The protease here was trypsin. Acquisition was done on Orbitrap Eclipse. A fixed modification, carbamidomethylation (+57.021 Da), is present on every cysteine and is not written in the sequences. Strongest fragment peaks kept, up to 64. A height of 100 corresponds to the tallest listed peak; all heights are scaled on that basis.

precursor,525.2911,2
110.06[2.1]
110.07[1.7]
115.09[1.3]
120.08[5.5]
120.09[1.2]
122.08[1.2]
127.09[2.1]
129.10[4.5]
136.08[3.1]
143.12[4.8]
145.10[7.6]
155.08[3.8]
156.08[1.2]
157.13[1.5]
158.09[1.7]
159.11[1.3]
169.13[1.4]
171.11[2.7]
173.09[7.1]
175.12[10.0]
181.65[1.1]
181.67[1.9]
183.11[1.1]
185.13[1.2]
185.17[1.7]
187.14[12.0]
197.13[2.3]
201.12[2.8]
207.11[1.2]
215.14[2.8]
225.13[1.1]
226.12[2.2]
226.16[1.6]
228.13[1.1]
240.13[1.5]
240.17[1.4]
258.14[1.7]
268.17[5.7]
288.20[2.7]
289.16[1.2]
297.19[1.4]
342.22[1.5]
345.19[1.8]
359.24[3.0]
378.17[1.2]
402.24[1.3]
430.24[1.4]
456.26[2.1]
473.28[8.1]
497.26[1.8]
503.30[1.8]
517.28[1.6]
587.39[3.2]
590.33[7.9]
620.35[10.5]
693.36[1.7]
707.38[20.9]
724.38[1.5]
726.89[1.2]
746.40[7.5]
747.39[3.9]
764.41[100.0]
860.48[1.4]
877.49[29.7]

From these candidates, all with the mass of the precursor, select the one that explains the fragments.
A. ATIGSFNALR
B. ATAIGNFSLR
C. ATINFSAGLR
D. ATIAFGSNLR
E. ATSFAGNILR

Final answer: A, ATIGSFNALR. Matched b and y ions per candidate: 9 for A, 5 for B, 6 for C, 7 for D and 4 for E.

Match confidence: 99%
Labelled peaks: 175.12 (y1) | 288.20 (y2) | 359.24 (y3) | 473.28 (y4) | 620.35 (y5) | 707.38 (y6) | 764.41 (y7) | 877.49 (y8) | 173.09 (b2) | 158.09 (y1-NH3) | 342.22 (y3-NH3) | 456.26 (y4-NH3) | 345.19 (y6-H2O 2+) | 746.40 (y7-H2O) | 747.39 (y7-NH3) | 430.24 (y8-H2O 2+) | 155.08 (b2-H2O) | 268.17 (b3-H2O) | 145.10 (a2) | 143.12 (int. IG-CO) | 157.13 (int. AL-CO) | 171.11 (int. IG) | 185.13 (int. AL) | 187.14 (int. TI-CO) | 197.13 (int. TI-H2O) | 215.14 (int. TI) | 240.13 (int. IGS-H2O) | 258.14 (int. IGS) | 120.08 (imm F)